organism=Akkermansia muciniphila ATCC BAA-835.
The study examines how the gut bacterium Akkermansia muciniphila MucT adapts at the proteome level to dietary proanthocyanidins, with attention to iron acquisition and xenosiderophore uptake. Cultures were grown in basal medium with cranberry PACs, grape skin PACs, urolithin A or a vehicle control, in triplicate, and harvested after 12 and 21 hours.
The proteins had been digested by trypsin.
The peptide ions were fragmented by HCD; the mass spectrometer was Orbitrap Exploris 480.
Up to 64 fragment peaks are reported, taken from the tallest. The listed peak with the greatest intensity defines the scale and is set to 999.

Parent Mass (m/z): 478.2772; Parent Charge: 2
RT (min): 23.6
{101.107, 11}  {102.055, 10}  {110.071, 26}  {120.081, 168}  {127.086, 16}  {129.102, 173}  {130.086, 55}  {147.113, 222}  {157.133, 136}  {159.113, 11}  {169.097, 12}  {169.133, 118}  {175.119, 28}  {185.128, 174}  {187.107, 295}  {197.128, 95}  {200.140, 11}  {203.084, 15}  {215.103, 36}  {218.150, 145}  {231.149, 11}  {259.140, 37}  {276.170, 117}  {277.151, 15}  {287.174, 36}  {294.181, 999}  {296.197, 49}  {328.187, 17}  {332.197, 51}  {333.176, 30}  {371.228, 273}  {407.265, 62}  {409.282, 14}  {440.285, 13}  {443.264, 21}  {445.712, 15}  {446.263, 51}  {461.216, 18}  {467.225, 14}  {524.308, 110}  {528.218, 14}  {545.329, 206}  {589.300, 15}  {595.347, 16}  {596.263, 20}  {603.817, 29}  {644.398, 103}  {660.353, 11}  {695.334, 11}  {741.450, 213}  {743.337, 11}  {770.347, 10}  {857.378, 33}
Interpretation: DVPVVLDAK
Probability correct: 0.99
Formula: C43H74N10O14
Error: +1.3 ppm
Backbone bonds with an ion: 7 of 8
Protein's organism: Akkermansia muciniphila
Assigned peaks: imm(K) (101.107), y1-H2O (129.102), y1-NH3 (130.086), y1 (147.113), a2 (187.107), y2-H2O (200.140), b2 (215.103), y2 (218.150), VPV internal (296.197), VLD internal (328.187), y3 (333.176), y7++ (371.228), PVVL internal (409.282), y4 (446.263), PVVLD internal (524.308), y5 (545.329), PVVLDA internal (595.347), y6 (644.398), y7 (741.450)